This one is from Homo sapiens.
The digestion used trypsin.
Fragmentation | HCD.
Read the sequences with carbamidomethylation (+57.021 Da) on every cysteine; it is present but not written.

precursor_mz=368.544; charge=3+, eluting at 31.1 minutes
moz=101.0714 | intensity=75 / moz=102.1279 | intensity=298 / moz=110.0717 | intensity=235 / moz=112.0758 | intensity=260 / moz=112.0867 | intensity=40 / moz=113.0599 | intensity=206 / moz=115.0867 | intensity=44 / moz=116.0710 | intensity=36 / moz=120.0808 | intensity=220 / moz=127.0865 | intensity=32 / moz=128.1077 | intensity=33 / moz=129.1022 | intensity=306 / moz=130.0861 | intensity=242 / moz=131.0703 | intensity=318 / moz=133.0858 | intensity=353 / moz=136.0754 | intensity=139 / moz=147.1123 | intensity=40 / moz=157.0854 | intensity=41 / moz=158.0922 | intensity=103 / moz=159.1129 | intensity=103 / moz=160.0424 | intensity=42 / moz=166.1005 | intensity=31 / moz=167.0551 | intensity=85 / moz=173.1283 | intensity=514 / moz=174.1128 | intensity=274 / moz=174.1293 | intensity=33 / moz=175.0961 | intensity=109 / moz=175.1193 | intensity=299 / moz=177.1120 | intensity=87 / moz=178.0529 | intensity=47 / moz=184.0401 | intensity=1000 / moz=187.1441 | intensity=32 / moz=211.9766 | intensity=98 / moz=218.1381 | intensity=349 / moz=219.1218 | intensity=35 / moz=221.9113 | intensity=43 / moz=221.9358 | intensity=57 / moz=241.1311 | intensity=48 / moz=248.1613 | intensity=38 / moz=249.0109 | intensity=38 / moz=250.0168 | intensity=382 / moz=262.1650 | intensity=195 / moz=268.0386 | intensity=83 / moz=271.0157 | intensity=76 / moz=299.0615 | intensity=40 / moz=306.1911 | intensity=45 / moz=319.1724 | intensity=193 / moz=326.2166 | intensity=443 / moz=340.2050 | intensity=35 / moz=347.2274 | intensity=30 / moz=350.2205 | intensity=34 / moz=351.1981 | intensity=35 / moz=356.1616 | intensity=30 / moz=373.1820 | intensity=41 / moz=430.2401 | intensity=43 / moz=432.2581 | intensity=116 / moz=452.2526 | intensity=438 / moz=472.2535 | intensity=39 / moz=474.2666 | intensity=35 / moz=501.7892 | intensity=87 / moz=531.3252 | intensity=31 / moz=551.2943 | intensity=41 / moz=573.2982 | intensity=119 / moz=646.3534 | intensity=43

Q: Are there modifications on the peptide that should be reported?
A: Negative.

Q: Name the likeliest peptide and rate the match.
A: TVTRDVIGSR (99%)

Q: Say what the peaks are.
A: 112.0867 [immonium R-NH3], 158.0922 [y1-NH3], 173.1283 [a2], 174.1293 [a2 isotope], 175.1193 [y1], 319.1724 [y3], 373.1820 [internal TRD], 432.2581 [y4], 452.2526 [y8++], 472.2535 [internal VTRD], 501.7892 [y9++], 531.3252 [y5], 573.2982 [b5], 646.3534 [y6]

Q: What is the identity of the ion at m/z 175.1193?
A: m/z 175.1193 is y1: the last residue (R), charge 1+.

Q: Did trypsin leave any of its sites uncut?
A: 1, C-terminal to R4.

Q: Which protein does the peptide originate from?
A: Small ribosomal subunit protein uS9m (MRPS9, P82933), residues 189 to 198.